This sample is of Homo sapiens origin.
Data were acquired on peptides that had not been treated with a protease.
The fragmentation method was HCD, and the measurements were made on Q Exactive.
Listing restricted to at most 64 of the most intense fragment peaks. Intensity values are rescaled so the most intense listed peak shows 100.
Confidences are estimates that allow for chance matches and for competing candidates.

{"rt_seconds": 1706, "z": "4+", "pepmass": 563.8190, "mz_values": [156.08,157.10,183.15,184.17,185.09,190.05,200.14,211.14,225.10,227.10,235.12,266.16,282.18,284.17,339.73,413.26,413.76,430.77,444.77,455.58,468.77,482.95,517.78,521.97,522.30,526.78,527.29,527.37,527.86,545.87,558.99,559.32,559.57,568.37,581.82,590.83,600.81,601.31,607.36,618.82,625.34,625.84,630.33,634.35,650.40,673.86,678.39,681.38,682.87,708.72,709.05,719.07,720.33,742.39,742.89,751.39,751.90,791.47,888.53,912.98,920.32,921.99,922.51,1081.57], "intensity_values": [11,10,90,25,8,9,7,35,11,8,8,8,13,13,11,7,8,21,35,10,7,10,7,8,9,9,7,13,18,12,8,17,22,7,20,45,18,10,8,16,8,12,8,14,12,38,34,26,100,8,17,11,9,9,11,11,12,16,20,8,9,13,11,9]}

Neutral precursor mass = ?
Multiplying (m/z − 1.00728) by 4 gives a neutral mass of 2251.247 Da.

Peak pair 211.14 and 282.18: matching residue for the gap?
With a residue mass of 71.04, alanine (A) matches the gap of 71.04.

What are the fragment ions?
y2 284.17 | y4 568.37 | y6^2 413.26 | y9^2 590.83 | y10^2 634.35 | y11^2 682.87 | y11^3 455.58 | y12^2 751.39 | y15^2 921.99 | y17^3 681.38 | y18^3 719.07 | b2 211.14 | b3 282.18 | b8 888.53 | b8^2 444.77 | y2-18 266.16 | y7-18^2 468.77 | y9-18^2 581.82 | y10-18^2 625.34 | y10-17^2 625.84 | y11-18^2 673.86 | y12-18^2 742.39 | y12-17^2 742.89 | y15-18^2 912.98 | a2 183.15 | p-18^4 559.32 | p-17^4 559.57 | PS-28 internal 157.10 | PS internal 185.09 | AK internal 200.14 | PE internal 227.10 | HP internal 235.12

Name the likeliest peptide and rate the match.
#1 PLAKDLLHPSPEEEKRKHK (0.99)

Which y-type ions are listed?
y2, y4, y6, y9, y10, y11, y12, y15, y17 and y18.

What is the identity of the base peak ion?
It is y11^2 at m/z 682.87: the last 11 residues (PSPEEEKRKHK), charge 2+.

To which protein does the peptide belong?
Small ribosomal subunit protein eS27 (RPS27, P42677), residues 2 to 20.